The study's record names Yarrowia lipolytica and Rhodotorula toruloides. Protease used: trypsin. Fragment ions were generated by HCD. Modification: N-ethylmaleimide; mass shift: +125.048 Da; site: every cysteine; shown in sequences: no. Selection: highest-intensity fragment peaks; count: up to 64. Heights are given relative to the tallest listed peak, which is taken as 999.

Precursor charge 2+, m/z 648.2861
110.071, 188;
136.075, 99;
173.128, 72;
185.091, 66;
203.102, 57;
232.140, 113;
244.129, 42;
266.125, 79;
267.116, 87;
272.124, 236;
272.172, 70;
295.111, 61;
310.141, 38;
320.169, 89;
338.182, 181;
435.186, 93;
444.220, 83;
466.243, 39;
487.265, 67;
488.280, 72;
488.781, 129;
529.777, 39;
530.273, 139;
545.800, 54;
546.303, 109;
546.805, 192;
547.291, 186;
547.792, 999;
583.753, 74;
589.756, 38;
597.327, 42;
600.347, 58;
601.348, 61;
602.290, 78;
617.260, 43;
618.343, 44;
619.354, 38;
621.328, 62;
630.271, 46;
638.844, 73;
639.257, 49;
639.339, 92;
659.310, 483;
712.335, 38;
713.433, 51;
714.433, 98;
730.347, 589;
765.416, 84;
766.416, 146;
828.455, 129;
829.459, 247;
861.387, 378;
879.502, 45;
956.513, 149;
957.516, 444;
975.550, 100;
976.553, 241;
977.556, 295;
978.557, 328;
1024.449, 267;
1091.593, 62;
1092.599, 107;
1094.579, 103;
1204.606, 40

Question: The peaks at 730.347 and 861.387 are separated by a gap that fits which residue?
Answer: The gap equals 131.040 and corresponds to methionine (M), which has a residue mass of 131.040.

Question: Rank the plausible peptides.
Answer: DGVYMAGGTPDGR, probability 99%

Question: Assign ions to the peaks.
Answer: {"y(2)": 232.14, "y(4)": 444.22, "y(6)": 602.29, "y(7)": 659.31, "y(8)": 730.35, "y(9)": 861.39, "y(10)": 1024.45, "b(3)": 272.12, "b(4)": 435.19, "y(8)-H2O": 712.34, "a(3)": 244.13, "immonium Y": 136.08}

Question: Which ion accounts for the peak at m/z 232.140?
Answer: m/z 232.140 is labelled y(2), which refers to the last 2 residues (GR), charge 1+.

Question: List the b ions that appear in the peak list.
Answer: b3 and b4.

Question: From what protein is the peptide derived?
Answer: Pre-rRNA-processing protein IPI3 (AAT19DRAFT_10718, A0A2S9ZZI1, Rhodotorula toruloides), residues 158 to 170 (shared; other genes: 3).